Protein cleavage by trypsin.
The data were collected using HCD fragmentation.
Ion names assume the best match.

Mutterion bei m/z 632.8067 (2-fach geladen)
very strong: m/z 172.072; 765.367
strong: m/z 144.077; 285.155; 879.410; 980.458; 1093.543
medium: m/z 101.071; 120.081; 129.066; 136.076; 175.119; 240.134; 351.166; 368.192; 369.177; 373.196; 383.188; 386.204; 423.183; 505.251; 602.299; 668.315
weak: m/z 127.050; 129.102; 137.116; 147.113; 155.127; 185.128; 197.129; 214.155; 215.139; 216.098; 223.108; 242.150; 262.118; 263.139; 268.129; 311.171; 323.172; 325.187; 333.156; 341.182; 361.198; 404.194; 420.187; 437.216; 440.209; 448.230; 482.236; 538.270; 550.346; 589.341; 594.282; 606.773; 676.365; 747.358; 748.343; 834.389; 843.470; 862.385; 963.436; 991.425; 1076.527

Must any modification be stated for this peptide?
Yes. Present: carbamylation on the N-terminus.

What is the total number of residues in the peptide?
Length: 10 residues.

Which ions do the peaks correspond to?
[(175.119, "y1 +R"), (361.198, "y2 +W"), (448.230, "y3 +S"), (505.251, "y4 +G"), (668.315, "y5 +Y"), (765.367, "y6 +P"), (383.188, "y6^2"), (879.410, "y7 +N"), (440.209, "y7^2"), (980.458, "y8 +T"), (1093.543, "y9 +L"), (172.072, "b1 +(carb)-Q"), (285.155, "b2 +L"), (386.204, "b3 +T"), (747.358, "y6-H2O"), (748.343, "y6-NH3"), (862.385, "y7-NH3"), (963.436, "y8-NH3"), (538.270, "y9-H2O^2"), (268.129, "b2-NH3"), (368.192, "b3-H2O"), (369.177, "b3-NH3"), (482.236, "b4-H2O"), (144.077, "a1"), (197.129, "int LT-H2O"), (215.139, "int LT"), (216.098, "int TN"), (101.071, "Q immonium"), (136.076, "Y immonium")]

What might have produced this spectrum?
(carb)-QLTNPYGSWR (prob. 0.99)

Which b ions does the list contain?
b1, b2 and b3.

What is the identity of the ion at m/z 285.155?
The signal at m/z 285.155 is annotated b2: the first 2 residues (QL), charge 1+.